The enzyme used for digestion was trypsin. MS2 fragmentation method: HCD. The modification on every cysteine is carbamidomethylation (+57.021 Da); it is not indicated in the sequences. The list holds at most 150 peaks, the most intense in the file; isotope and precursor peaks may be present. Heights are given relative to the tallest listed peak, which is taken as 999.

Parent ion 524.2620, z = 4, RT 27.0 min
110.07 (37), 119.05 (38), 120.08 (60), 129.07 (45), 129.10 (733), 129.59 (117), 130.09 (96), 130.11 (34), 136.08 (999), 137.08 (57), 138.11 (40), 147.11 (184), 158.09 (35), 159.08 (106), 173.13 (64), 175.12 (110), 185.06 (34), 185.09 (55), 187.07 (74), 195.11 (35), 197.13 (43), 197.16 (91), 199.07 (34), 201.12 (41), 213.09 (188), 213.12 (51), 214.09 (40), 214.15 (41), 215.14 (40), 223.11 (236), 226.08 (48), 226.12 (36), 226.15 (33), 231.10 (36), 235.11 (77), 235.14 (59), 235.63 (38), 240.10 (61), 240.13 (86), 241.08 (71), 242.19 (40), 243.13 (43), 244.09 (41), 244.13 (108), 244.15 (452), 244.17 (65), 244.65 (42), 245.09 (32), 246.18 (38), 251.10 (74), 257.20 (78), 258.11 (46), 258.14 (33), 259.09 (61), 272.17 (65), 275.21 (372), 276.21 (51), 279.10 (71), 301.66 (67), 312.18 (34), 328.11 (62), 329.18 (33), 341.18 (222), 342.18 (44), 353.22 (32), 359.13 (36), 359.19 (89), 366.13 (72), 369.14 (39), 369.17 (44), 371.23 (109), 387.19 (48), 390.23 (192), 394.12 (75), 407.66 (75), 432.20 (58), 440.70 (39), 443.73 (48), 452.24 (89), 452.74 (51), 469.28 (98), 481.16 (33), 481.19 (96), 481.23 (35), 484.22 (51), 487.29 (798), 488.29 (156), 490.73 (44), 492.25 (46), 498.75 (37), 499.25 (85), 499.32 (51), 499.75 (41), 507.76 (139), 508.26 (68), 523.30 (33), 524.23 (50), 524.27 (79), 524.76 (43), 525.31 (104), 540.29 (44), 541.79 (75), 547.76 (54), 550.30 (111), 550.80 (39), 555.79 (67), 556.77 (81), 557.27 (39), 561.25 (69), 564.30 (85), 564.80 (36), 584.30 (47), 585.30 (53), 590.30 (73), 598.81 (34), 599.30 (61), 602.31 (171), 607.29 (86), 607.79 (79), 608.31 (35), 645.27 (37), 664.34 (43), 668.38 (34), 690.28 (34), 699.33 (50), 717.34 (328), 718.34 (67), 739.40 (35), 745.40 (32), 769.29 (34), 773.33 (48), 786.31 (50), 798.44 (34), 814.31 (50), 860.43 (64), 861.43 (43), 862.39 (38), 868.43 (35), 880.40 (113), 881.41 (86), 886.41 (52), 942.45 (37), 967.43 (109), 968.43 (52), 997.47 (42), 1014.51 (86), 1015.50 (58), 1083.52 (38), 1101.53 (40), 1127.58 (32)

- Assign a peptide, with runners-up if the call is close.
  1) KIEKEEEQLSYDDPDKK 0.99

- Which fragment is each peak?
  - y1-18, 129.10
- y2-17^2, 129.59
- y1-17, 130.09
- y1-18 M+1, 130.11
- Y immonium, 136.08
- Y immonium M+1, 137.08
- y2^2, 138.11
- y1, 147.11
- internal LS-28, 173.13
- internal DP-28, 185.09
- internal LS, 201.12
- internal DP, 213.09
- internal DP M+1, 214.09
- internal IE-28, 215.14
- internal SY-28, 223.11
- internal EE-28, 231.10
- y4-18^2, 235.14
- y4-17^2, 235.63
- internal EQ-18, 240.10
- internal EK-18, 240.13
- internal EE-18, 241.08
- b2, 242.19
- internal IE, 243.13
- internal DK, 244.13
- y4^2, 244.15
- y4^2 M+1, 244.65
- internal SY, 251.10
- y2-18, 257.20
- internal EQ, 258.11
- internal EK, 258.14
- internal EE, 259.09
- y2, 275.21
- y2 M+1, 276.21
- internal YD, 279.10
- y5^2, 301.66
- internal DDP, 328.11
- internal QLS, 329.18
- internal PDK, 341.18
- internal PDK M+1, 342.18
- b3-18, 353.22
- internal SYD, 366.13
- internal EKE-18, 369.17
- b3, 371.23
- internal EKE, 387.19
- y3, 390.23
- internal YDD, 394.12
- y7^2, 440.70
- b7^2, 443.73
- y4-18, 469.28
- internal SYDD, 481.16
- y8^2, 484.22
- y4, 487.29
- y4 M+1, 488.29
- internal QLSY, 492.25
- b8-18^2, 498.75
- b8-17^2, 499.25
- b4, 499.32
- b8-17^2 M+1, 499.75
- b8^2, 507.76
- b8^2 M+1, 508.26
- b9-17^2, 555.79
- b9^2, 564.30
- b9^2 M+1, 564.80
- y5-18, 584.30
- b10-18^2, 598.81
- b10-17^2, 599.30
- y5, 602.31
- y6-18, 699.33
- y6, 717.34
- y6 M+1, 718.34
- b6-18, 739.40
- y7-18, 862.39
- b7-18, 868.43
- y7, 880.40
- y7 M+1, 881.41
- y8, 967.43
- y8 M+1, 968.43
- b8-17, 997.47
- b8, 1014.51

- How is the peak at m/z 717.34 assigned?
  That's y6 at m/z 717.34, in other words the last 6 residues (DDPDKK), charge 1+.

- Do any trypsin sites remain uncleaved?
  The peptide has 3, after K1, K4 and K16.

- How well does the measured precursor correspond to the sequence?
  Error +1.2 ppm vs. calculated m/z 524.2614.

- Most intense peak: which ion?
  The m/z 136.08 peak is Y immonium, meaning the immonium ion of tyrosine.